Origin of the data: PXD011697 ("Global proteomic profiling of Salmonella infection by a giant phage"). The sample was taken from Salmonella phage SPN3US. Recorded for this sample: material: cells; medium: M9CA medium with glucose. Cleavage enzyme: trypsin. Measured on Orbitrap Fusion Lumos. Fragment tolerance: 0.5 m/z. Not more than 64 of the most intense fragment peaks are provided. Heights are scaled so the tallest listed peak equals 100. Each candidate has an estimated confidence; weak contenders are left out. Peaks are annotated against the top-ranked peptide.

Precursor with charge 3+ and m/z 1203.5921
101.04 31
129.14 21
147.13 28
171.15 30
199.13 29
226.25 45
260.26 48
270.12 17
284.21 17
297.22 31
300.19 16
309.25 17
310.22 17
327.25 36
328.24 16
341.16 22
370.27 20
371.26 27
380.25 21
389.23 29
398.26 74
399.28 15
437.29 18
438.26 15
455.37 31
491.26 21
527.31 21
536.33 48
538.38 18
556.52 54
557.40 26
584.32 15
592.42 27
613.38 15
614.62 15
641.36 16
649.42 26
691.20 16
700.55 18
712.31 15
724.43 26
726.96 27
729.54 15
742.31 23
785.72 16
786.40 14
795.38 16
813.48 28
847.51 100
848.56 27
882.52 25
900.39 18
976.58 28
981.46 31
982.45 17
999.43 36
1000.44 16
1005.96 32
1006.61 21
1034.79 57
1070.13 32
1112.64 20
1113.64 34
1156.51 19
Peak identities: {"y(1) +K": 147.13, "y(2) +L": 260.26, "y(3) +E": 389.23, "y(4) +F": 536.33, "y(5) +L": 649.42, "y(7) +PT": 847.51, "y(8) +E": 976.58, "y(9) +H": 1113.64, "y(17)++": 1005.96, "y(18)++ +G": 1034.79, "y(19)++ +A": 1070.13, "b(2) +TP": 199.13, "b(3) +Q": 327.25, "b(4) +A": 398.26, "b(5) +G": 455.37, "b(7) +TG": 613.38, "b(8) +E": 742.31, "b(9) +A": 813.48, "b(10) +S": 900.39, "b(11) +V": 999.43, "b(12) +I": 1112.64, "y(1)-H2O": 129.14, "y(3)-H2O": 371.26, "b(3)-H2O": 309.25, "b(3)-NH3": 310.22, "b(4)-H2O": 380.25, "b(5)-H2O": 437.29, "b(6)-H2O": 538.38, "b(8)-H2O": 724.43, "b(9)-H2O": 795.38, "b(10)-H2O": 882.52, "b(11)-H2O": 981.46, "a(2)": 171.15, "a(4)": 370.27, "b(4) M+1": 399.28, "b(11) M+1": 1000.44}
Hits:
  TPQAGTGEASVIADTAAGPETLNVEDHEPTLFELK | 99%
Error: +0.4 ppm; Source protein: Uncharacterized protein (SPN3US_0243, G5DEY6); Residues: 66-100